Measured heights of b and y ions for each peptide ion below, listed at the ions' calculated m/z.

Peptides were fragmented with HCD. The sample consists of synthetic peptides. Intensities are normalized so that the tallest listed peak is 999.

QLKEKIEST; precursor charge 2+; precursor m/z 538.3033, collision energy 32
120.066 460 y1
207.098 729 y2
242.150 120 b2
336.140 80 y3
417.732 230 y7^2
435.258 60 b7^2
449.224 70 y4
474.274 40 y8^2
478.774 290 b8^2
577.319 260 y5
627.382 40 b5
706.362 360 y6
740.466 70 b6
834.457 999 y7
869.509 80 b7
947.541 100 y8
956.541 40 b8

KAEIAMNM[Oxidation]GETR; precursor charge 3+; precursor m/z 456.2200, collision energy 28
175.119 63 y1
200.139 51 b2
276.167 417 y2
305.137 114 y5^2
329.182 89 b3
362.158 126 y6^2
379.697 25 b7^2
405.209 177 y3
427.678 51 y7^2
442.266 266 b4
453.215 101 b8^2
462.231 999 y4
513.303 746 b5
609.266 253 y5
644.344 329 b6
723.309 278 y6
758.387 253 b7
854.349 25 y7

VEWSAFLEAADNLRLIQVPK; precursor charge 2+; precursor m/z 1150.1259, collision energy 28
147.113 40 y1
229.118 50 b2
244.166 999 y2
343.234 170 y3
415.198 50 b3
471.293 150 y4
502.230 50 b4
573.267 80 b5
584.377 40 y5
697.461 40 y6
720.335 120 b6
790.462 30 y14^2
801.899 60 b14^2
833.419 80 b7
853.562 50 y7
858.441 60 b15^2
863.996 60 y15^2
899.515 40 y16^2
914.983 50 b16^2
943.031 50 y17^2
962.462 90 b8
966.646 30 y8
979.013 100 b17^2
1028.547 110 b18^2
1033.499 60 b9
1036.070 140 y18^2
1080.689 210 y9
1100.592 10 y19^2
1104.536 40 b10
1195.716 90 y10
1219.563 30 b11
1266.753 110 y11
1337.790 170 y12
1466.833 110 y13
1579.917 80 y14
1602.791 10 b14
1715.875 20 b15
1726.985 30 y15
1957.018 10 b17

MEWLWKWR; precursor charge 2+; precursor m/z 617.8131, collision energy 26
175.119 110 y1
261.090 390 b2
361.198 230 y2
394.732 30 y5^2
447.170 480 b3
487.772 999 y6^2
489.293 300 y3
552.293 230 y7^2
560.254 170 b4
675.373 849 y4
746.333 70 b5
788.457 529 y5
874.428 10 b6
974.536 559 y6
1060.507 40 b7
1103.578 120 y7

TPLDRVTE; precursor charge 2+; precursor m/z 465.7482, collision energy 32
148.060 100 y1
199.108 90 b2
249.108 80 y2
312.192 20 b3
341.698 80 b6^2
392.222 30 b7^2
415.224 779 y7^2
504.278 100 y4
583.320 40 b5
619.305 579 y5
682.388 70 b6
732.389 999 y6
829.441 330 y7

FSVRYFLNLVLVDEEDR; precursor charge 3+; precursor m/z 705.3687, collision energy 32
175.119 120 y1
235.108 20 b2
290.146 70 y2
400.708 10 b6^2
419.188 60 y3
438.209 20 y7^2
457.250 20 b7^2
490.277 20 b4
514.272 220 b8^2
548.231 210 y4
570.814 220 b9^2
620.348 40 b10^2
653.341 30 b5
663.258 509 y5
762.326 629 y6
800.409 70 b6
875.411 999 y7
913.493 120 b7
974.479 240 y8
1027.536 480 b8
1087.563 40 y9
1140.620 310 b9
1201.606 10 y10
1239.688 140 b10
1352.772 20 b11

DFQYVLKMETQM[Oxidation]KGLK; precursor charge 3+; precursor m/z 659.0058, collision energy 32
147.113 257 y1
260.197 86 y2
263.103 628 b2
317.218 228 y3
391.161 485 b3
411.231 86 y7^2
445.313 114 y4
541.273 143 y9^2
554.225 171 b4
592.349 86 y5
605.320 400 y10^2
661.862 571 y11^2
711.396 514 y12^2
720.407 86 y6
766.377 57 b6
792.928 999 y13^2
821.455 228 y7
856.957 371 y14^2
950.498 171 y8
1081.538 314 y9
1209.633 114 y10
1322.717 57 y11

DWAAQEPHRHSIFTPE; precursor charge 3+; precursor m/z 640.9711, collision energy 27
148.060 190 y1
245.113 999 y2
302.114 320 b2
346.161 100 y3
373.151 110 b3
444.188 30 b4
610.812 50 y10^2
614.784 20 b10^2
658.300 140 b11^2
675.333 20 y11^2
693.345 20 y6
714.842 90 b12^2
774.881 170 y13^2
788.376 200 b13^2
810.400 490 y14^2
830.404 340 y7
838.900 140 b14^2
986.505 20 y8
1220.617 20 y10

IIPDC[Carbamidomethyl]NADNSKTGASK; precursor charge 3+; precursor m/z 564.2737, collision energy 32
147.113 50 y1
227.175 160 b2
234.145 70 y2
305.182 20 y3
339.693 10 y7^2
362.203 60 y4
396.714 50 y8^2
463.251 140 y5
489.746 20 y10^2
546.768 40 y11^2
591.346 30 y6
626.783 250 y12^2
678.378 50 y7
684.296 270 y13^2
732.823 999 y14^2
792.421 70 y8
907.448 90 y9
978.485 60 y10
1092.528 50 y11
1252.559 20 y12
1367.586 20 y13